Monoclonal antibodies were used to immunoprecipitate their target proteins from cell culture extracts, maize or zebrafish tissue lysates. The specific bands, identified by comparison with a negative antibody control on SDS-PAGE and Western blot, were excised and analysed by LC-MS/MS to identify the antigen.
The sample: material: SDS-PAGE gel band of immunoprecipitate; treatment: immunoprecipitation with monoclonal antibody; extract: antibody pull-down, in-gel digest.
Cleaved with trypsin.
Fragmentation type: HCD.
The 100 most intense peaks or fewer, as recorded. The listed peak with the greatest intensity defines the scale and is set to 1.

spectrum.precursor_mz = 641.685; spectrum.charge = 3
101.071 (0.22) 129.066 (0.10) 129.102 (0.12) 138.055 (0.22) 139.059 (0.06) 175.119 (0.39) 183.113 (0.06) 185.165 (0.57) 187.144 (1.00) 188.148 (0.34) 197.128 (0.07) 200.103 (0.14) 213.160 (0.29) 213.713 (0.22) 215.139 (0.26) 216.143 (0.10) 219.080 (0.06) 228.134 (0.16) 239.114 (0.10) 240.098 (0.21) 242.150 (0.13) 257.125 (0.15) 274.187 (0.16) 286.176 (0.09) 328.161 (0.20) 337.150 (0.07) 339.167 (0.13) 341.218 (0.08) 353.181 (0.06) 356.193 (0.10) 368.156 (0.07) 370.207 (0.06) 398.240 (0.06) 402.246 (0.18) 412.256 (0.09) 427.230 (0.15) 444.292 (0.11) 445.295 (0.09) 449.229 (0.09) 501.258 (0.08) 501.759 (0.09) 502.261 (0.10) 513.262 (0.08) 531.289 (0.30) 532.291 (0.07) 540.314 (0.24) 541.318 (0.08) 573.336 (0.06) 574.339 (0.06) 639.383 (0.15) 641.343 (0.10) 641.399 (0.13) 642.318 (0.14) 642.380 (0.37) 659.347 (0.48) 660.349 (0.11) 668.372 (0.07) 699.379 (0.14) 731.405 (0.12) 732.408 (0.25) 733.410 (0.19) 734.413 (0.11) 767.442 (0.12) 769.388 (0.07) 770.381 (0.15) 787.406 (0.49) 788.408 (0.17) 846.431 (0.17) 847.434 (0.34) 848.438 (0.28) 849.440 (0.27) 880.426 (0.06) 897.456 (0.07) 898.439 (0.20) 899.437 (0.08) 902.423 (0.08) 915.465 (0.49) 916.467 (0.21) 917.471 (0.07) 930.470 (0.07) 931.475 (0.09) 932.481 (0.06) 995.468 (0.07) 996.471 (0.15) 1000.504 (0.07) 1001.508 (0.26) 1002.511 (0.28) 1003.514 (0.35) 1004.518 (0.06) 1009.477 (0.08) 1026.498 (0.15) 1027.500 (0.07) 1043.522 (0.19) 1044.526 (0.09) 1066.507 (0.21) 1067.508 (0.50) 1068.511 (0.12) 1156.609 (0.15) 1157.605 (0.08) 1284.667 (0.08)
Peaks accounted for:
- 175.119: y(1) +R
- 274.187: y(2) +V
- 402.246: y(3) +Q
- 531.289: y(4) +E
- 659.347: y(5) +Q
- 787.406: y(6) +Q
- 915.465: y(7) +Q
- 1043.522: y(8) +Q
- 1156.609: y(9) +L
- 1284.667: y(10) +Q
- 213.160: b(2) +VI
- 412.256: b(4) +AQ
- 540.314: b(5) +Q
- 639.383: b(6) +V
- 767.442: b(7) +Q
- 770.381: y(6)-NH3
- 897.456: y(7)-H2O
- 898.439: y(7)-NH3
- 449.229: y(7)-H2O^2
- 1026.498: y(8)-NH3
- 513.262: y(8)-H2O^2
- 847.434: y(14)-NH3^2
- 185.165: a(2)
- 328.161: int(AQQ)
- 341.218: int(VQL)
- 356.193: int(QQV)
- 370.207: int(QLQ)
- 427.230: int(AQQV)
- 101.071: Imm-Q
- 532.291: y(4) 13C
- 541.318: b(5) 13C
- 660.349: y(5) 13C
- 788.408: y(6) 13C
- 899.437: y(7)-NH3 13C
- 916.467: y(7) 13C
- 917.471: y(7) 13C2
- 1027.500: y(8)-NH3 13C
- 1044.526: y(8) 13C
- 1157.605: y(9) 13C
Matches: {"VIAQQVQLQQQQEQVR": "99%"}
Modifications: none
Formula: C81H139N27O27
Calculated mass: 1922.0334 Da
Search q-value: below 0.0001
Protein match: Transcription factor AP-4 (TFAP4, Q01664)
Position in protein: 190-205
Stretches of unproven order: V1-I2, A3-Q4